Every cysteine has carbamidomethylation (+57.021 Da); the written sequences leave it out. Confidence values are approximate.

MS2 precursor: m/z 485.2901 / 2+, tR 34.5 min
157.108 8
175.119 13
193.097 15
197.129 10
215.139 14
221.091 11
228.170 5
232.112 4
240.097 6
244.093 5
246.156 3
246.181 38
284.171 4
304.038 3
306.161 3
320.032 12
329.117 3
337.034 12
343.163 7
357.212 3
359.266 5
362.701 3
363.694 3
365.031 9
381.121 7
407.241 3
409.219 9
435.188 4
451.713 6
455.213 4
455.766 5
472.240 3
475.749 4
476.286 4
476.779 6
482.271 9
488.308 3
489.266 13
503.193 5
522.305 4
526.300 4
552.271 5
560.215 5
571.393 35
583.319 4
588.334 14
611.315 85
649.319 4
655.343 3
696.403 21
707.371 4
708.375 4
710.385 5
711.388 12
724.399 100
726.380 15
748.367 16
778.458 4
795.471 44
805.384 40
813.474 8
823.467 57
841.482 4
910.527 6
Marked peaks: 246.18 (y2 +VK) | 359.27 (y3 +I) | 488.31 (y4 +E) | 813.47 (y7 +PVE) | 407.24 (y7²⁺) | 482.27 (b4) | 611.32 (b5 +E) | 306.16 (b5²⁺) | 724.40 (b6 +I) | 362.70 (b6²⁺) | 823.47 (b7 +V) | 228.17 (y2-H2O) | 707.37 (b6-NH3) | 583.32 (a5) | 696.40 (a6) | 795.47 (a7) | 476.29 (parent-H2O²⁺) | 476.78 (parent-NH3²⁺) | 197.13 (int PV) | 455.21 (int PVEE)
Matches:
  RPVEEIVK (confidence 95%)
Molecular formula: C43H76N12O13
Explained intensity: 53%
Cleavage: one end was not made by the enzyme
Order taken from the database: P2-E4

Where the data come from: Source organism: Aquifex aeolicus. Conditions of this sample: strain: VF5; material: cells; medium: SME mineral medium with thiosulfate under H2/CO2; time: late exponential phase; extract: total protein extract (5% SDS), S-Trap digestion. The protein sample was treated with trypsin for digestion. MS2 spectra: HCD, acquired on Q Exactive.